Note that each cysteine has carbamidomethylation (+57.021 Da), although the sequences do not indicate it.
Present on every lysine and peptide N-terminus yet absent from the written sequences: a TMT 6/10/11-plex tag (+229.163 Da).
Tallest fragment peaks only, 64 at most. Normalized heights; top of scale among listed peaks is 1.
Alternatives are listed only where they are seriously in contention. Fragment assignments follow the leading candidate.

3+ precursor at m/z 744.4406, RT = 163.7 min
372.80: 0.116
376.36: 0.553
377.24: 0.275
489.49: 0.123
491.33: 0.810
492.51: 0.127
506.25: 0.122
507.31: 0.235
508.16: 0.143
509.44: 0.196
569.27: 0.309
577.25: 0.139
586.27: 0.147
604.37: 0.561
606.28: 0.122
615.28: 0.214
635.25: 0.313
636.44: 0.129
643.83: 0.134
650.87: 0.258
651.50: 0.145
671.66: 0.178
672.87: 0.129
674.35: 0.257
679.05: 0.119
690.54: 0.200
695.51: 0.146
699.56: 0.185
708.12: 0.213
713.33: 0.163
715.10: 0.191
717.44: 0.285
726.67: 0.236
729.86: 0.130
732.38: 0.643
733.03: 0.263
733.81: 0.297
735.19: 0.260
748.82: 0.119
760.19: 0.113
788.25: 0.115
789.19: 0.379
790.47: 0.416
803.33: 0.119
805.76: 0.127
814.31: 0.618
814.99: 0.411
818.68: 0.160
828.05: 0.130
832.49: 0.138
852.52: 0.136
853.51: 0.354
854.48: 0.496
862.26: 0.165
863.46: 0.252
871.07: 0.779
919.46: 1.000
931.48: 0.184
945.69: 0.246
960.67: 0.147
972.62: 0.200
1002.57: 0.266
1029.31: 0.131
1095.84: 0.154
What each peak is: {"919.46": "b17-H2O(2+)", "491.33": "y2", "871.07": "b16(2+)", "814.31": "b15(2+)", "604.37": "y3", "376.36": "y1", "717.44": "y4", "1002.57": "b8", "674.35": "b4", "615.28": "y10(2+)", "960.67": "y7", "832.49": "b6", "643.83": "y11(2+)", "492.51": "y2 isotope"}
First choice: AFLLASLGPGDATALLDK
Conf.: confident
Modified residues: only the fixed ones
Molecular formula: C97[13C]8H173N21[15N]2O29
Share of listed intensity explained: 36%
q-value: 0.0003
Protein's organism: Paratrimastix pyriformis
Observed mass: 2230.300 Da

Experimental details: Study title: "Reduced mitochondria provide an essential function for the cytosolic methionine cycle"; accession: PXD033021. Derived from Paratrimastix pyriformis. The study maps the subcellular proteome of the free-living anaerobic flagellate Paratrimastix pyriformis, which has reduced mitochondria, using LOPIT. Differential centrifugation fractions were TMT-labelled, pooled into one multiplex and split into high-pH reversed-phase fractions, to assign proteins to organelles including those of one-carbon folate metabolism. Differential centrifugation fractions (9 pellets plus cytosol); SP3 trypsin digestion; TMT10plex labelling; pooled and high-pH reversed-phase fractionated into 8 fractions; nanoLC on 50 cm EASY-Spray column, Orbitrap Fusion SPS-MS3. The sample: material: cells; tmt channels: differential centrifugation subcellular fractions (LOPIT). Digestion: trypsin. The mass spectrometer used was Orbitrap Fusion, with CID as the fragmentation method. Fragment masses are of low resolution, good to about 0.5 m/z.